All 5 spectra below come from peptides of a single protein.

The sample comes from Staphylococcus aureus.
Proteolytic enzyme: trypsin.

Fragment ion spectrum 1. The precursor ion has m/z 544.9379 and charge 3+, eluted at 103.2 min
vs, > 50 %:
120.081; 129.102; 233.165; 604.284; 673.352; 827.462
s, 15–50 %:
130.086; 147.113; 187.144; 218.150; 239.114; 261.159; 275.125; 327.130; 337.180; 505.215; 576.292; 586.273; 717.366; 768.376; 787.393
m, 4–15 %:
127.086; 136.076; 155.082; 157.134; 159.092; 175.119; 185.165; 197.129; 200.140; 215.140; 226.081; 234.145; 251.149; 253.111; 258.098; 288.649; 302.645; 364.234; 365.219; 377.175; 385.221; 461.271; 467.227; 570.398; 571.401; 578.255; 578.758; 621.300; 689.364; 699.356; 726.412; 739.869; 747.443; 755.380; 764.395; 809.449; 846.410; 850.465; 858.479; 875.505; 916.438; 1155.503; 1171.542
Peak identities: y1 +K = 147.113, y2 +S = 234.145, y4 +NI = 461.271, y5 +D = 576.292, y5²⁺ = 288.649, y6 +P = 673.352, y6²⁺ = 337.180, y7 +N = 787.393, y8 +E = 916.438, b2 +HH = 275.125, b4 +TE = 505.215, b4²⁺ = 253.111, b5 +V = 604.284, b5²⁺ = 302.645, b6 +L = 717.366, b7 +E = 846.410, y1-H2O = 129.102, y1-NH3 = 130.086, b5-H2O = 586.273, b6-H2O = 699.356, b10-NH3 = 1155.503, b10-NH3²⁺ = 578.255, int NPD = 327.130, int HTEV = 467.227, b10-NH3²⁺ iso1 = 578.758
Possible identities: {"HHTEVLENPDNISK": "99%"}

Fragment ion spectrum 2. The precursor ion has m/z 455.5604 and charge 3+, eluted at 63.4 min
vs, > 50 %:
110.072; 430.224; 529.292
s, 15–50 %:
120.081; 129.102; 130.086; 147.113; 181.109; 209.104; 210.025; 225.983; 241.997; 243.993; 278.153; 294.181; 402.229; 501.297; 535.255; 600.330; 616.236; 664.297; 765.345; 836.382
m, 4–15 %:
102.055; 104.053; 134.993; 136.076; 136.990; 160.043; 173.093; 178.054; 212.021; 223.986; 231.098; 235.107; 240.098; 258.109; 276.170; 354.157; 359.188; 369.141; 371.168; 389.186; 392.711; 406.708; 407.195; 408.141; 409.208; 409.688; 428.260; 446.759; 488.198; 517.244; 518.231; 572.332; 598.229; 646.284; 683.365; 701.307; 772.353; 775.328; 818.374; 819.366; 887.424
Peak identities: y1 +K = 147.113, y2 +M = 278.153, y3 +E = 407.195, y4 +Q = 535.255, y5 +E = 664.297, y6 +T = 765.345, y7 +A = 836.382, b3 +RAM = 359.188, b4 +A = 430.224, b5 +V = 529.292, b6 +A = 600.330, y1-H2O = 129.102, y1-NH3 = 130.086, y3-H2O = 389.186, y4-H2O = 517.244, y4-NH3 = 518.231, y5-H2O = 646.284, y7-H2O = 818.374, y7-H2O²⁺ = 409.688, b7-H2O = 683.365, b8-H2O²⁺ = 406.708, a4 = 402.229, a5 = 501.297, a6 = 572.332, int AT = 173.093, int TE = 231.098, int EQ-H2O = 240.098, int EQ = 258.109, int TEQE = 488.198, immonium E = 102.055, immonium M = 104.053
Possible identities: {"RAMAVATEQEMK": "99%"}

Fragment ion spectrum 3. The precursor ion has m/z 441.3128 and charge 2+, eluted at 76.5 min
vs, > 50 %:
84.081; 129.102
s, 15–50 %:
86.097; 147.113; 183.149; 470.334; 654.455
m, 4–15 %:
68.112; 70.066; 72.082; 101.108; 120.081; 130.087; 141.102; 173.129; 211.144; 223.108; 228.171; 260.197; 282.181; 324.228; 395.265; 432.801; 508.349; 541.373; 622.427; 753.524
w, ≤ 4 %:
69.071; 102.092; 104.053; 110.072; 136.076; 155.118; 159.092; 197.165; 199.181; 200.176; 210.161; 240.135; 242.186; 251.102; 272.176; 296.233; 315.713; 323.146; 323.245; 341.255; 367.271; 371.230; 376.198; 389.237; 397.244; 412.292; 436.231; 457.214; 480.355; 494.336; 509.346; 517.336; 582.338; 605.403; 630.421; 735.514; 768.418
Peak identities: y1 +K = 147.113, y2 +I = 260.197, y4 +PL = 470.334, y5 +A = 541.373, y6 +I = 654.455, y7 +V = 753.524, b2 +KV = 228.171, b3 +I = 341.255, b4 +A = 412.292, b5 +P = 509.346, b6 +L = 622.427, b7 +I = 735.514, y1-H2O = 129.102, y1-NH3 = 130.087, y2-H2O = 242.186, b2-H2O = 210.161, b2-NH3 = 211.144, b3-H2O = 323.245, b3-NH3 = 324.228, b4-NH3 = 395.265, b6-NH3 = 605.403, a1 = 101.108, a2 = 200.176, prec-NH3²⁺ = 432.801, int IAP = 282.181, immonium P = 70.066, immonium V = 72.082, immonium K-NH3 = 84.081, immonium L/I = 86.097
Possible identities: {"KVIAPLIK": "90%", "KVLAPIIK": "5%"}

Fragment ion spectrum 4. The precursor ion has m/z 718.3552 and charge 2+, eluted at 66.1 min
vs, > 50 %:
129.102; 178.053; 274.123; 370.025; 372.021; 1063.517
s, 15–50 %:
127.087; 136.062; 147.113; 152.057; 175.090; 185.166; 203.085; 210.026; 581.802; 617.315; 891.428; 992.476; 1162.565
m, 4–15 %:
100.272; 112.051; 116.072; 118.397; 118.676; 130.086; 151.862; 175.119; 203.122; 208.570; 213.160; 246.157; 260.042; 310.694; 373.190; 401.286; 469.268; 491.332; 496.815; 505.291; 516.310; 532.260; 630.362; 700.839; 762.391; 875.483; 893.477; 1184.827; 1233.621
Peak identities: y1 +R = 175.119, y2 +A = 246.157, y4 +MK = 505.291, y6 +QE = 762.391, y7 +E = 891.428, y8 +T = 992.476, y9 +A = 1063.517, y9²⁺ = 532.260, y10²⁺ +V = 581.802, y11 +A = 1233.621, y11²⁺ = 617.315, b2 +AM = 203.085, b3 +A = 274.123, b4 +V = 373.190, a2 = 175.090
Possible identities: {"AMAVATEQEMKAR": "99%"}

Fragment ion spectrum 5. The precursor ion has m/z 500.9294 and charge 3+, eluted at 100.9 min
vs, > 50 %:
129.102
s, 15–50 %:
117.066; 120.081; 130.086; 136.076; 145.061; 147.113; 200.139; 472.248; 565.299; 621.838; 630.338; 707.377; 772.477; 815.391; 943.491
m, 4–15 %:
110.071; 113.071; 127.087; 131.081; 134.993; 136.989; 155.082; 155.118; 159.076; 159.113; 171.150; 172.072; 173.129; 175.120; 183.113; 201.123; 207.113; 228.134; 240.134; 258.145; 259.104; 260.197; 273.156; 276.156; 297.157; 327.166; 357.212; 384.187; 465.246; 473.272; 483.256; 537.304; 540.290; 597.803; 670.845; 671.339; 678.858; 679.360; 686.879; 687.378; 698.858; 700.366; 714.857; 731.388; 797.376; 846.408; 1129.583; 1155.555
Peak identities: y1 +K = 147.113, y2 +L = 260.197, y4 +YN = 537.304, y5 +Y = 700.366, y6 +D = 815.391, y7 +K = 943.491, y7²⁺ = 472.248, y9 +SV = 1129.583, y9²⁺ = 565.299, y10²⁺ +I = 621.838, y11²⁺ +N = 678.858, y12²⁺ +G = 707.377, b2 +SG = 145.061, b3 +N = 259.104, y1-H2O = 129.102, y1-NH3 = 130.086, y3-NH3 = 357.212, y6-H2O = 797.376, y12-NH3²⁺ = 698.858, a2 = 117.066, immonium Y = 136.076, y11²⁺ iso1 = 679.360
Possible identities: {"SGNISVKDYYNLK": "99%"}

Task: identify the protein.
Flotillin-like protein FloA (floA, Q99TS3).

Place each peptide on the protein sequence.
KVIAPLIK (56-63), HHTEVLENPDNISK (187-200), RAMAVATEQEMK (253-264), AMAVATEQEMKAR (254-266), SGNISVKDYYNLK (291-303).

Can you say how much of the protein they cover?
49 of 329 residues; coverage 15%.